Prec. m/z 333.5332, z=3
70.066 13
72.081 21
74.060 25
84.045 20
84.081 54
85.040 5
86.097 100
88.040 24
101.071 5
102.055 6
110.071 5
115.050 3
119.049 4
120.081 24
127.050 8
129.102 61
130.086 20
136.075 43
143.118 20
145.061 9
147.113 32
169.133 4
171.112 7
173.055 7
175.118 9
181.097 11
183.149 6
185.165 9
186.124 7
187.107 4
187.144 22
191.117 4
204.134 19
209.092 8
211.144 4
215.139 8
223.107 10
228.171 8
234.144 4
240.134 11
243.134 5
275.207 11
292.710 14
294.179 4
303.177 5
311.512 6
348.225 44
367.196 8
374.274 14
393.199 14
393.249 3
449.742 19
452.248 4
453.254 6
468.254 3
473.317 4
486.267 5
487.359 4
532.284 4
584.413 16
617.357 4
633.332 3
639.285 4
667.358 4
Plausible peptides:
* DGLEPIVKK (99%)
Modifications: none | Molecular formula: C45H79N11O14 | Calculated monoisotopic mass: 997.5808 Da | Matched intensity: 63% | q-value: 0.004 | Protein: Bifunctional purine biosynthesis protein PurH (purH, A0ABU7IUH0) | Position in protein: 18-26 | Stretches of unproven order: D1-G2, L3-E4
Fragment annotation:
imm P: 70.07
imm V: 72.08
y1^2+: 74.06
imm E-H2O: 84.05
imm K-NH3: 84.08
imm L/I: 86.10
a1: 88.04
imm E: 102.06
y1-H2O: 129.10
y1-NH3: 130.09
int(GL-CO): 143.12
a2: 145.06
y1: 147.11
int(GL): 171.11
b2: 173.06
int(PI-CO): 183.15
int(PI): 211.14
int(LE-CO): 215.14
int(VK): 228.17
int(LE): 243.13
y2: 275.21
y5^2+: 292.71
y6-H2O^2+: 348.23
y3: 374.27
y4: 487.36
y5: 584.41

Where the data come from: Source species: Maribacter sp. MAR_2009_72. Recorded for this sample: strain: MAR_2009_72 (DSM 29384); material: cells; medium: HaHa_100V with 0.3 g/L casamino acids; treatment: galactose; dose: 2 g/L; time: harvest at OD600 0.25. The proteins were cleaved with trypsin. Acquired on Q Exactive HF with HCD.